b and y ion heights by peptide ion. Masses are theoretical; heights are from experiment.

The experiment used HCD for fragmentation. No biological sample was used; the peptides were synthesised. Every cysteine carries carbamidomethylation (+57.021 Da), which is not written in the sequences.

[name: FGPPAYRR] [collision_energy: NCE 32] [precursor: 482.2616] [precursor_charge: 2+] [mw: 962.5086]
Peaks
175.12 ... 45 [y1]
205.10 ... 12 [b2]
331.69 ... 25 [y5(2+)]
380.22 ... 100 [y6(2+)]
408.73 ... 71 [y7(2+)]
494.28 ... 7 [y3]
565.32 ... 7 [y4]
662.37 ... 44 [y5]
759.43 ... 7 [y6]
789.40 ... 23 [b7]
816.45 ... 20 [y7]
END

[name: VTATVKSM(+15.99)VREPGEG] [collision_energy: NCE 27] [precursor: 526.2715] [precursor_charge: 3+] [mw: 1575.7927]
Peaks
201.12 ... 24 [b2]
359.16 ... 5 [y4]
373.21 ... 2 [b4]
553.27 ... 7 [y10(2+)]
602.80 ... 6 [y11(2+)]
644.30 ... 3 [y6]
653.33 ... 21 [y12(2+)]
686.87 ... 4 [b13(2+)]
688.85 ... 100 [y13(2+)]
739.37 ... 53 [y14(2+)]
743.37 ... 2 [y7]
751.39 ... 7 [b14(2+)]
977.44 ... 5 [y9]
1105.53 ... 2 [y10]
END

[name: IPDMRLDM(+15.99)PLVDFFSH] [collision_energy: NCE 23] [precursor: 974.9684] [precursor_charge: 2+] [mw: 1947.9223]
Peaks
156.08 ... 67 [y1]
243.11 ... 67 [y2]
537.25 ... 33 [y4]
652.27 ... 33 [y5]
812.39 ... 100 [y13(2+)]
841.42 ... 33 [b7]
END

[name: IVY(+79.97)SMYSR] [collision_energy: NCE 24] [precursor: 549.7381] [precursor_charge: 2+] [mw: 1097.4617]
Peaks
175.12 ... 3 [y1]
213.16 ... 24 [b2]
262.15 ... 4 [y2]
425.21 ... 7 [y3]
456.19 ... 9 [b3]
493.20 ... 39 [y7(2+)]
543.22 ... 3 [b4]
556.25 ... 5 [y4]
643.29 ... 15 [y5]
886.32 ... 100 [y6]
985.38 ... 20 [y7]
END

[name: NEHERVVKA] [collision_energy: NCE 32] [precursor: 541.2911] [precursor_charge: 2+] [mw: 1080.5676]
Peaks
218.15 ... 72 [y2]
244.09 ... 12 [b2]
317.22 ... 7 [y3]
333.65 ... 17 [b5(2+)]
381.15 ... 17 [b3]
383.19 ... 44 [b6(2+)]
419.75 ... 88 [y7(2+)]
432.72 ... 33 [b7(2+)]
484.27 ... 13 [y8(2+)]
496.77 ... 79 [b8(2+)]
510.19 ... 9 [b4]
572.39 ... 13 [y5]
666.30 ... 15 [b5]
701.43 ... 36 [y6]
765.36 ... 29 [b6]
838.49 ... 51 [y7]
864.43 ... 100 [b7]
967.53 ... 9 [y8]
END

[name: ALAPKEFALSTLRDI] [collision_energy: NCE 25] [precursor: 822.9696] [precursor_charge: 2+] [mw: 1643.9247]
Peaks
185.13 ... 9 [b2]
256.17 ... 7 [b3]
403.23 ... 2 [y3]
516.31 ... 2 [y4]
610.36 ... 5 [b6]
617.36 ... 3 [y5]
646.86 ... 5 [y11(2+)]
695.39 ... 100 [y12(2+)]
699.91 ... 6 [b13(2+)]
704.39 ... 9 [y6]
730.91 ... 37 [y13(2+)]
757.42 ... 11 [b7]
787.45 ... 3 [y14(2+)]
817.48 ... 6 [y7]
828.46 ... 2 [b8]
888.51 ... 6 [y8]
941.55 ... 2 [b9]
1035.58 ... 10 [y9]
1164.63 ... 10 [y10]
1292.72 ... 2 [y11]
1389.77 ... 10 [y12]
1460.81 ... 1 [y13]
END